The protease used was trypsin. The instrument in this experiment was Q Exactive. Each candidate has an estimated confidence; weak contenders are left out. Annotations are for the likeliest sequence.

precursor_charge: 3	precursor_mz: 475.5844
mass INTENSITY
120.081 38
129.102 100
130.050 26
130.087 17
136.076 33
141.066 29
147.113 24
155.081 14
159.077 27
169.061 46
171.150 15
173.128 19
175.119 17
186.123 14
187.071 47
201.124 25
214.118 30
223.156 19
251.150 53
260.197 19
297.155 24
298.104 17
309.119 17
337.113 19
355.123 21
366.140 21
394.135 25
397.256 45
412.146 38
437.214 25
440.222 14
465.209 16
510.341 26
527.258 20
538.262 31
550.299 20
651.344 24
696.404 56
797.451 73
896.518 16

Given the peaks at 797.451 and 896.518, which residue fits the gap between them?
Difference 99.067, in line with valine (V) (residue mass 99.068).

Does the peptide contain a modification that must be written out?
No.

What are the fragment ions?
147.113 y1; 260.197 y2; 397.256 y3; 510.341 y4; 696.404 y6; 797.451 y7; 896.518 y8; 187.071 b2; 129.102 y1-H2O; 130.087 y1-NH3; 169.061 b2-H2O; 298.104 b3-H2O; 355.123 b4-H2O; 412.146 b5-H2O; 159.077 a2; 173.128 int VT-CO; 201.124 int VT; 214.118 int GGV; 223.156 int IH-CO; 251.150 int IH; 437.214 int GEIH

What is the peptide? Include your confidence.
EGEGGVVTGEIHLK
Confidence in the match: very strong

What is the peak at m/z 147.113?
The ion y1 accounts for m/z 147.113: the last residue (K), charge 1+.

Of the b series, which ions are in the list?
b2.

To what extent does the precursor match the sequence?
Computed m/z 475.5842, giving +0.5 ppm error.

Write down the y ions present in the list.
y1, y2, y3, y4, y6, y7 and y8.